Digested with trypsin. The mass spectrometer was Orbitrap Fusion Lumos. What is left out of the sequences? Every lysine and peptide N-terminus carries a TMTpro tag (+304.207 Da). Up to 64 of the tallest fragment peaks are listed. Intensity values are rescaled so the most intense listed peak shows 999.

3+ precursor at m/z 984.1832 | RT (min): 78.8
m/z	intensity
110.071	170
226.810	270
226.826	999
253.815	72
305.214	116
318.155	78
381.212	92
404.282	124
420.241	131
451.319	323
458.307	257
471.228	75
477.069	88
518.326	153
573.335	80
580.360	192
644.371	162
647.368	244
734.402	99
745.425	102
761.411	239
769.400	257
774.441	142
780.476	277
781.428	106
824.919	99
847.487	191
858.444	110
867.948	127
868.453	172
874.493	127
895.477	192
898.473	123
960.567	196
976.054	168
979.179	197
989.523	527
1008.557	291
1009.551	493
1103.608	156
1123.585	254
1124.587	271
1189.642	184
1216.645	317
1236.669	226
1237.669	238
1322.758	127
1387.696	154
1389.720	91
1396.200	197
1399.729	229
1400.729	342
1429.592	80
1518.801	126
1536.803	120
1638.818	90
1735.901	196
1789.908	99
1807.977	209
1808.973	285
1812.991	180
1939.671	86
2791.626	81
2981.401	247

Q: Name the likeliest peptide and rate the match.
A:
1) VNENLDINPTHYLDINHADIVAR, 99%

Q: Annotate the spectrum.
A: 458.31: y4, 573.34: y5, 644.37: y6, 781.43: y7, 895.48: y8, 1008.56: y9, 1123.59: y10, 1236.67: y11, 1399.73: y12, 1536.80: y13, 867.95: y15^2, 404.28: b1, 518.33: b2, 647.37: b3, 761.41: b4, 874.49: b5, 989.52: b6, 1216.65: b8, 110.07: Imm-H, 305.21: whole tag, 868.45: y15^2+i, 1124.59: y10+i, 1237.67: y11+i, 1400.73: y12+i
Another precursor seems to contribute: DINSLINDSIEK (2+), giving 451.32: y1, 580.36: y2, 734.40: b4, 780.48: y4, 847.49: b5, 960.57: b6, 1009.55: y6, 1189.64: b8, 1518.80: b11